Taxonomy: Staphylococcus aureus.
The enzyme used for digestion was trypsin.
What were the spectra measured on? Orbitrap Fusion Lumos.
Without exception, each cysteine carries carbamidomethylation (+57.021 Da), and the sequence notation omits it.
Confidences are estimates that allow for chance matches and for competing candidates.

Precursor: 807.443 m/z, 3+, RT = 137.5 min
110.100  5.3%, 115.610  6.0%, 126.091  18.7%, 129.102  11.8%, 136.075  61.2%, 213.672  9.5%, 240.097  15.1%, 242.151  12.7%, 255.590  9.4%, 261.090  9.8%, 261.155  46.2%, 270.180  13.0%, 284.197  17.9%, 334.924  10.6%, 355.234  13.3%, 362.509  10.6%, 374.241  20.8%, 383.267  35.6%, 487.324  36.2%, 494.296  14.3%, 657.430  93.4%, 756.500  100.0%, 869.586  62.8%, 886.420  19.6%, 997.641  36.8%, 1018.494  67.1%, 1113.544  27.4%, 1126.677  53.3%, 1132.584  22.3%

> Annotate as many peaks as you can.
[(126.09, "Imm-K(ac)-NH3"), (129.10, "y1-H2O"), (136.08, "Imm-Y"), (242.15, "int. QL"), (261.16, "y2"), (270.18, "int. VK[Acetyl]"), (284.20, "b3"), (355.23, "b4"), (374.24, "y3"), (383.27, "int. LVK[Acetyl]"), (487.32, "y4"), (657.43, "y5"), (756.50, "y6"), (869.59, "y7"), (997.64, "y8"), (1018.49, "b11"), (1126.68, "y9")]

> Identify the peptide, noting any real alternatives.
LGLATGGTMTDLYEQLVK[Acetyl]LLNK
Estimated confidence: highly likely, 90%

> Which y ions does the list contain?
y2, y3, y4, y5, y6, y7, y8 and y9.

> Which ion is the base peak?
m/z 756.500 is assigned as y6, that is, the last 6 residues (VKLLNK), charge 1+.